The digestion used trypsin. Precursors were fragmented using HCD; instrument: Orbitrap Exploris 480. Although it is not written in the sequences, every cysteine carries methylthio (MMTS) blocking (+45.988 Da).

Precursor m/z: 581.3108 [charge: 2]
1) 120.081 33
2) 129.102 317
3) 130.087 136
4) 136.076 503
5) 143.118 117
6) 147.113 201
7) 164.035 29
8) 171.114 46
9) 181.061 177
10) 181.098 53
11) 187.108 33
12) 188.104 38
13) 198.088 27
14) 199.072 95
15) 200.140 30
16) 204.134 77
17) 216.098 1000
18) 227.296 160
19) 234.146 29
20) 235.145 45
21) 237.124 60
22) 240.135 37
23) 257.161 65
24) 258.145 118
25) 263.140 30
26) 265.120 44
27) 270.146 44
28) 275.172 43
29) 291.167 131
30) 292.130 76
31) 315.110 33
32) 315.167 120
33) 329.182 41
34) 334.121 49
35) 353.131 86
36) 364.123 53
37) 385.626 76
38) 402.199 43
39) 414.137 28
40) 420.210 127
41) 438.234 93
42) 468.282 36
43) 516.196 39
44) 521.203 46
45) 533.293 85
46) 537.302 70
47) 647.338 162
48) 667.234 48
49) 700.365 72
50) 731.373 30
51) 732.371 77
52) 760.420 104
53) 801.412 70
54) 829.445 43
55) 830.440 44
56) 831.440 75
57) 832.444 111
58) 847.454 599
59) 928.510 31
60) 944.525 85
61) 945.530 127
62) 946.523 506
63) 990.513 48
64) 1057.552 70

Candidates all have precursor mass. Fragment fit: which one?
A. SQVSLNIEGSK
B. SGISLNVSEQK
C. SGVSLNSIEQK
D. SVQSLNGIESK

A, which is SQVSLNIEGSK.

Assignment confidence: very strong, 99%
Matched peaks: y1-H2O = 129.102; y1-NH3 = 130.087; y1 = 147.113; int(VS) = 187.108; a2 = 188.104; b2-H2O = 198.088; b2-NH3 = 199.072; b2 = 216.098; y2 = 234.146; y5-H2O^2+ = 258.145; y3 = 291.167; b3 = 315.167; b4 = 402.199; y4 = 420.210; y5 = 533.293; y6 = 647.338; y7 = 760.420; y8-H2O = 829.445; y8 = 847.454; y9-H2O = 928.510; y9 = 946.523; y10-NH3 = 1057.552